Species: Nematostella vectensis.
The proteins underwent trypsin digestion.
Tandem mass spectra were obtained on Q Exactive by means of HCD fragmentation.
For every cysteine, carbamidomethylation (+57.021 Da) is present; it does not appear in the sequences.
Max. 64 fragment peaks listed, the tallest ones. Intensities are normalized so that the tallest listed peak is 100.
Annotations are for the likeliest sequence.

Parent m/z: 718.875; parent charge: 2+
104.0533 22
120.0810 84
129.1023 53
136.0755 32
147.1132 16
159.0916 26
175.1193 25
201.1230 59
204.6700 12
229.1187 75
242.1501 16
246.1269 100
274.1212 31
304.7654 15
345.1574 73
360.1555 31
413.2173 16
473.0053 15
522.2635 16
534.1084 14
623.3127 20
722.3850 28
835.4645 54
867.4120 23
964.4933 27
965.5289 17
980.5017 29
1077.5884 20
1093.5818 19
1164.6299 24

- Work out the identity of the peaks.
  m/z 175.1193: y1
m/z 522.2635: y4
m/z 623.3127: y5
m/z 722.3850: y6
m/z 835.4645: y7
m/z 964.4933: y8
m/z 1077.5884: y9
m/z 229.1187: b2
m/z 360.1555: b3
m/z 201.1230: a2
m/z 104.0533: imm M
m/z 120.0810: imm F

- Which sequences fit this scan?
  DLMLELVTFAER
Assignment confidence: 99%
Alternatives: none found
Apparently also in the isolation window: CLALLDYLTNNK, charge 2, m/z 719.37; its peaks: y1 147.1132, b2 274.1212, b3 345.1574, y7 867.4120, y8 980.5017, y9 1093.5818, y10 1164.6299